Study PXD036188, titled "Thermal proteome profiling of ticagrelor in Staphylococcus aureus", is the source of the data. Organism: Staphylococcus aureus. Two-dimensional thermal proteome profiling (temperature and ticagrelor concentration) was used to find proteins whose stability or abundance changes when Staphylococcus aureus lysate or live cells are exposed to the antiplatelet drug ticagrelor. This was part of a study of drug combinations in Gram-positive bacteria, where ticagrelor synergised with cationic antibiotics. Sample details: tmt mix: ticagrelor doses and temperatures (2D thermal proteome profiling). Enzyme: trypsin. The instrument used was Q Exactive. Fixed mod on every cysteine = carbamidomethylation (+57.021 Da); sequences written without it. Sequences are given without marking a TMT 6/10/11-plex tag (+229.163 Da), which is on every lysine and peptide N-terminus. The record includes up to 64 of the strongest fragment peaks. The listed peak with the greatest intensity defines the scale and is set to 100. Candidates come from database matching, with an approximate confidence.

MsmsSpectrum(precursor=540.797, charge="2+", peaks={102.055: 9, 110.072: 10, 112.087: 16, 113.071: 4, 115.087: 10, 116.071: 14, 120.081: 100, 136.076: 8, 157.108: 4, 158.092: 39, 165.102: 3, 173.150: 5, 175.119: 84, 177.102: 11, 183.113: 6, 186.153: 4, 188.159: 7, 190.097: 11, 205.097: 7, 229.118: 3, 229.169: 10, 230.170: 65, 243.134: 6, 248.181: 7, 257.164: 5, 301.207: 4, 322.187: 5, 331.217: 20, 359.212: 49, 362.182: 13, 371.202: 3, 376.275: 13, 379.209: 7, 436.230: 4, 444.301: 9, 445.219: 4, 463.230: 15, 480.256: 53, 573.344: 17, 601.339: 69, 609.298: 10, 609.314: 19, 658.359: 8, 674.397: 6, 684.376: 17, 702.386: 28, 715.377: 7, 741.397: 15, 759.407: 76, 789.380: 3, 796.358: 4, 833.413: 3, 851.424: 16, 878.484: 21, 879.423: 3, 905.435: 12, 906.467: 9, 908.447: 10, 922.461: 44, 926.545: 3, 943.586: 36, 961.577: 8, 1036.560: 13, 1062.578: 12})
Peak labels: 175.119 y(1), 322.187 y(2), 379.209 y(3), 480.256 y(4), 609.298 y(5), 359.212 b(1), 601.339 b(3), 702.386 b(4), 759.407 b(5), 157.108 y(1)-H2O, 158.092 y(1)-NH3, 362.182 y(3)-NH3, 463.230 y(4)-NH3, 684.376 b(4)-H2O, 741.397 b(5)-H2O, 331.217 a(1), 444.301 a(2), 573.344 a(3), 177.102 int. GF-CO, 205.097 int. GF, 243.134 int. LE, 102.055 E immonium, 112.087 R-NH3 immonium, 120.081 F immonium, 230.170 tag ion
Rank 1: ELETGFR - 99%
Chemical formula: C45[13C]4H78N11[15N]O15 | Calculated monoisotopic mass: 1079.5814 Da | Explained intensity: 66% | Bond coverage: 6 of 6 | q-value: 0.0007